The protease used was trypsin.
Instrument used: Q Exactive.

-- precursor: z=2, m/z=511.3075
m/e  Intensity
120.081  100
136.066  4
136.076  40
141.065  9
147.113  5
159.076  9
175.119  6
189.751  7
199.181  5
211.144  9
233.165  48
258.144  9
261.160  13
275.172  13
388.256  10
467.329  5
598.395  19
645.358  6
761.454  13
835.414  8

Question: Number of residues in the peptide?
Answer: Number of residues: 8.

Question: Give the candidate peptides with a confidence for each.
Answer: FLYPLLQK, 0.99

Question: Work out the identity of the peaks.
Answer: {"147.113": "y1", "275.172": "y2", "388.256": "y3", "598.395": "y5", "761.454": "y6", "261.160": "b2", "258.144": "y2-NH3", "233.165": "a2", "211.144": "internal PL", "120.081": "immonium F", "136.076": "immonium Y"}

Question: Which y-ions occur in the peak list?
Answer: y1, y2, y3, y5 and y6.